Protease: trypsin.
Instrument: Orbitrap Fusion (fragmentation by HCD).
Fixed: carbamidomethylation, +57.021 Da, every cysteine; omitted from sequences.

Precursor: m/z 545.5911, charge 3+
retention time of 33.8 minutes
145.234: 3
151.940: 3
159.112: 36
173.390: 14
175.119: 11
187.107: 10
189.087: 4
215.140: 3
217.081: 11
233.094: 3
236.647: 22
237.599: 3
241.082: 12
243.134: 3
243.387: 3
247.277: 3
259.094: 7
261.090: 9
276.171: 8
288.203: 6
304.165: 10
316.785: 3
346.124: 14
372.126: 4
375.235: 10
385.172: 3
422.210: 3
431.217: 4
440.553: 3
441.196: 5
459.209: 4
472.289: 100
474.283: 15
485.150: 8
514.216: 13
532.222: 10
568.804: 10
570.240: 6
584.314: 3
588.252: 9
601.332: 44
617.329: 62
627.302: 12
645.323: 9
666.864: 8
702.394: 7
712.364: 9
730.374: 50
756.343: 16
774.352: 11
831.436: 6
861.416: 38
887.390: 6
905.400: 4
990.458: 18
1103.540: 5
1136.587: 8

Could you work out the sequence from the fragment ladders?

For precursor m/z 545.5911 and charge 3+: neutral mass 1633.751 Da.

In the y series, reading runs from the C-terminus and begins at water plus a proton (19.018):
y1 175.119: +156.101 = R
y2 288.203: +113.084 = L/I
y3 375.235: +87.032 = S
y4 472.289: +97.054 = P
y5 601.332: +129.043 = E
y6 730.374: +129.042 = E
y7 861.416: +131.042 = M
y8 990.458: +129.042 = E
y9 1103.540: +113.082 = L/I
From the last y ion up to MH+: 531.22 = an unassigned stretch

b fragments, read from the N-terminus, starting with one proton (1.007):
b2 187.107: +186.100 = possibly S + V (order not shown)
b ion 532.222: +345.115 = an unassigned stretch
b ion 774.352: +242.130 = possibly E + L/I, or K + N (order not shown)
b ion 905.400: +131.048 = M

Together the steps give [186.100][345.115]LEMEEPSLR, with each open stretch written as its mass. L is written for L/I.

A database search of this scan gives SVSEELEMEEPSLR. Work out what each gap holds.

SV accounts for the 186.100 gap (calc. 186.100).
SEE accounts for the 345.115 gap (calc. 345.117).
Total: 1633.751 Da calculated, 1633.751 Da from the precursor.

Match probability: 99%
Fragment matches:
y4	472.289
y6	730.374
y5	601.332
y7	861.416
a2	159.112
y4^2	236.647
y8	990.458
b7-H2O	756.343
internal SEE	346.124
b5-H2O	514.216
b6-H2O	627.302
internal EE-H2O	241.082
b7	774.352
y1	175.119
internal SE	217.081
b2	187.107
y3	375.235
b5	532.222
internal EM	261.090
y6-H2O	712.364
internal EE	259.094
b8-H2O	887.390
y2	288.203
y9	1103.540
b8	905.400
internal SEEL	459.209
internal SE-CO	189.087
b4-H2O	385.172
y7-H2O^2	422.210
internal EL-CO	215.140
internal EL	243.134
internal EM-CO	233.094